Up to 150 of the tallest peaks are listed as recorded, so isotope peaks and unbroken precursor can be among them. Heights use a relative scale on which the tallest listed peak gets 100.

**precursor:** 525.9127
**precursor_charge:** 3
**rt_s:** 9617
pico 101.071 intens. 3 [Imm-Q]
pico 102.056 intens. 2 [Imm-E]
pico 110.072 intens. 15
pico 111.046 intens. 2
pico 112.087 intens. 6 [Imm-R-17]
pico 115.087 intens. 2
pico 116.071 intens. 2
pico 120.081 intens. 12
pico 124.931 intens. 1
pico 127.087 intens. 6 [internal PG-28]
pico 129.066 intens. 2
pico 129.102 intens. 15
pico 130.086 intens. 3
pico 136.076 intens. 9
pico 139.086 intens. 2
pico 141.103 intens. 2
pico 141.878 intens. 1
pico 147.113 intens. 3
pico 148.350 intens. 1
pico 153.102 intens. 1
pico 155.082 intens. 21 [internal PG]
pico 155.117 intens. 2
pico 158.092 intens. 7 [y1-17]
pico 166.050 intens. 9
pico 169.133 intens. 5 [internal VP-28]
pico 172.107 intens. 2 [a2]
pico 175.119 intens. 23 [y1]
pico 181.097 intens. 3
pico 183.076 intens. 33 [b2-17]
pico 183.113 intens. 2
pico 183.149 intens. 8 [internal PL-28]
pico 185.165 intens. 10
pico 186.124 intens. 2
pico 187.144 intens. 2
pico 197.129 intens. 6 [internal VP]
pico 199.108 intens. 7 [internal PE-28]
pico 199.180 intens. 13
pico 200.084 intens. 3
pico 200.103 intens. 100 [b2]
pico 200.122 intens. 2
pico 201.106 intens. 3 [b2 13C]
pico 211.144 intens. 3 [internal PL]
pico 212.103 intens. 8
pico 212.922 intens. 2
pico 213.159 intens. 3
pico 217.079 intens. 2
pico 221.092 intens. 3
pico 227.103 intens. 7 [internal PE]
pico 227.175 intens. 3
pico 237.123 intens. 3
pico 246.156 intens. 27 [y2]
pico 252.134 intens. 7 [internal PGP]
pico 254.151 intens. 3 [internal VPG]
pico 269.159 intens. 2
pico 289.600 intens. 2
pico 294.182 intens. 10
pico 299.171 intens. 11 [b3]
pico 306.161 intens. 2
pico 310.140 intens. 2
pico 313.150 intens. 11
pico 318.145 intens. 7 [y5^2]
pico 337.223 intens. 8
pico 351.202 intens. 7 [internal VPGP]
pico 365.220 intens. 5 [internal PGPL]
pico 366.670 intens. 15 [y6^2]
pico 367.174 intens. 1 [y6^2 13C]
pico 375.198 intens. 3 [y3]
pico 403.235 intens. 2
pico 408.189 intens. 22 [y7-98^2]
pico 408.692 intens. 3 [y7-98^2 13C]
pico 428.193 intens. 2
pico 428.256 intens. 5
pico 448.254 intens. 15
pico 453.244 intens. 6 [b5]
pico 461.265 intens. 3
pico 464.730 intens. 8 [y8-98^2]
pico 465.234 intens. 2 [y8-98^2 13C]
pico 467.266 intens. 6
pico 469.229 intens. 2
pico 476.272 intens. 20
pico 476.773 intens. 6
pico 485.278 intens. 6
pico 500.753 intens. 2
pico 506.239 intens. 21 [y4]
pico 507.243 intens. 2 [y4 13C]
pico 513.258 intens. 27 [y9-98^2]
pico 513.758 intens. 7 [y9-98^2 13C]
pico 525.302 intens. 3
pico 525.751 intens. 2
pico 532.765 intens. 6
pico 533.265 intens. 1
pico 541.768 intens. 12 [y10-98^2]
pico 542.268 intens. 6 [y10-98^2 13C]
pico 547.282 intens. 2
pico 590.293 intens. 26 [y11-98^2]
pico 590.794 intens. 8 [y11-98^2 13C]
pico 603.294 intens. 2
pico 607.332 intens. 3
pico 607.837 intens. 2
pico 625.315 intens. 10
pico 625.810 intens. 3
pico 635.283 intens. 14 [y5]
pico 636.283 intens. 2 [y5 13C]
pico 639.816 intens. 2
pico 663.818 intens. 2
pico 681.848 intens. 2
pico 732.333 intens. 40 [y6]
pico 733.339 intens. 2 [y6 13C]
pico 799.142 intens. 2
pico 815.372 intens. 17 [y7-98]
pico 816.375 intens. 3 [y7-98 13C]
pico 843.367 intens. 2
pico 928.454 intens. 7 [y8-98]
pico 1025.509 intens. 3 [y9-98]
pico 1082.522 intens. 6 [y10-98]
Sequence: AQVPGPLT(ph)PEMEAR [99%]
PTMs: phosphorylation on T8
Intensity explained: 66%
Cleavages seen: 9 of 13
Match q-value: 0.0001
From protein: tRNA endonuclease ANKZF1 (ANKZF1, Q9H8Y5)
Residues: 600-613
Organism: Homo sapiens
Neutral mass: 1574.716 Da
Residues the ladder does not order: A1-Q2, P4-G5, P6-T8

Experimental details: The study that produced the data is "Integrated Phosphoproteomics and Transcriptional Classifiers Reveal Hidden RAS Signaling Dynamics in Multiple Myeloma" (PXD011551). Biological source: Homo sapiens. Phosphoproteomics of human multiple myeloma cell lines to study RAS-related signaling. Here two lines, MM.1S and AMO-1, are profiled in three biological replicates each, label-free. Recorded for this sample: health: multiple myeloma; strain: AMO-1; extract: phosphopeptide enrichment (Fe3+-IMAC). The peptides result from digestion with trypsin. The fragmentation method was HCD, and the measurements were made on Q Exactive Plus.